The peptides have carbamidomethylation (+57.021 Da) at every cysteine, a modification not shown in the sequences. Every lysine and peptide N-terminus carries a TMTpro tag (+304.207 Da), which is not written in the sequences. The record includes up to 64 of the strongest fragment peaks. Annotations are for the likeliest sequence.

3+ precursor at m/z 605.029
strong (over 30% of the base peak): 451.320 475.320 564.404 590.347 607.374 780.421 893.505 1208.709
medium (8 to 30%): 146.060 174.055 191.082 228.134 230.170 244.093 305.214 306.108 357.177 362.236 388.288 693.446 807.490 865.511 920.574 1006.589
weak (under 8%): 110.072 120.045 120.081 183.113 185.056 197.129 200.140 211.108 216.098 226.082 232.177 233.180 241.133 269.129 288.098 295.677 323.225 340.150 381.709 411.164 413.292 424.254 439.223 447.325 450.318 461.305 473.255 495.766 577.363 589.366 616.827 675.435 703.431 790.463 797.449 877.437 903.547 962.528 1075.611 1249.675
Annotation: 451.32 y1 +K, 564.40 y2 +I, 693.45 y3 +E, 807.49 y4 +N, 920.57 y5 +L, 362.24 b1 +G, 475.32 b2 +I, 590.35 b3 +D, 780.42 b4 +W[+3.9949], 893.51 b5 +I, 1006.59 b6 +L, 1249.68 b8 +NE, 675.44 y3-H2O, 790.46 y4-NH3, 903.55 y5-NH3, 447.33 a2, 865.51 a5, 200.14 internal LN-CO, 216.10 internal NE-CO, 226.08 internal NE-H2O, 228.13 internal LN, 244.09 internal NE, 306.11 internal DW[+3.9949], 357.18 internal LNE, 305.21 tag ion
Peptide: GIDW[+3.9949]ILNEIK - probable, 90%
Mods: oxidation to kynurenine on W4
Chemical formula: C71[13C]14H139N15[15N]4O23
Calculated monoisotopic mass: 1812.0642 Da
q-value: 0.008
From protein: NADH dehydrogenase [ubiquinone] flavoprotein 1, mitochondrial (NDUFV1, A0A9F2WE51)
Location: 75-84
Organism: Python bivittatus
Precursor neutral mass: 1812.065 Da
Stretches of unproven order: none

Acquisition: In terms of species, the sample is from Python bivittatus. Sample conditions: material: heart ventricle tissue; mixed: pooled feeding timepoints (TMT multiplex). Proteolysis was carried out with trypsin. MS instrument: Q Exactive HF-X. Fragment m/z values are singly charged equivalents where a charge could be assigned, and as recorded otherwise.